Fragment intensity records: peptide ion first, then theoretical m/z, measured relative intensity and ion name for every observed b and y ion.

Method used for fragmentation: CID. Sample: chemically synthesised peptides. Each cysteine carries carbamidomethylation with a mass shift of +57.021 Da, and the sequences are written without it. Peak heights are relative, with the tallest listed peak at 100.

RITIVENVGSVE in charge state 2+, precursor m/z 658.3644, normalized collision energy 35
247.1288; 27 y2
334.1609; 7 y3
356.7213; 3 b6++
371.2401; 7 b3
391.1823; 27 y4
413.7427; 7 b7++
463.2769; 40 b8++
484.3242; 30 b4
490.2508; 23 y5
491.7876; 33 b9++
535.3036; 80 b10++
583.3926; 60 b5
584.8379; 53 b11++
604.2937; 23 y6
712.4352; 30 b6
733.3363; 33 y7
826.4781; 40 b7
832.4047; 23 y8
925.5466; 100 b8
945.4888; 3 y9
982.5680; 30 b9
1069.6000; 63 b10
1168.6685; 17 b11

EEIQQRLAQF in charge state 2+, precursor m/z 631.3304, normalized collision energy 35
259.0925; 4 b2
294.1448; 21 y2
365.1819; 9 y3
372.1765; 3 b3
445.7458; 5 y7++
478.2660; 7 y4
484.7616; 10 b8++
500.2351; 3 b4
502.2878; 8 y8++
548.7909; 100 b9++
566.8091; 2 y9++
762.4257; 12 y6
784.3948; 9 b6
890.4843; 11 y7
897.4789; 16 b7
968.5160; 40 b8
1003.5684; 5 y8
1096.5746; 2 b9

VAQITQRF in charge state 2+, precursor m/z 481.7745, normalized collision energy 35
166.0863; 13 y1
171.1128; 12 b2
276.1505; 7 y4++
299.1714; 56 b3
322.1874; 19 y2
396.7218; 85 y6++
399.2350; 50 b7++
412.2554; 36 b4
432.2403; 15 y7++
450.2459; 37 y3
513.3031; 22 b5
551.2936; 100 y4
641.3617; 7 b6
664.3777; 73 y5
792.4363; 26 y6
797.4628; 14 b7
863.4734; 5 y7

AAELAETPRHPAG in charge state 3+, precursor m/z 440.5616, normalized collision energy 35
143.0815; 9 b2
244.1292; 3 y3
272.1241; 8 b3
317.6746; 1 y6++
368.1985; 8 y7++
381.1881; 4 y4
385.2082; 6 b4
432.7198; 6 y8++
456.2453; 1 b5
468.2383; 38 y9++
524.7803; 42 y10++
538.7778; 3 b10++
585.2878; 1 b6
589.3016; 100 y11++
622.8228; 3 b12++
624.8202; 16 y12++
634.3420; 1 y6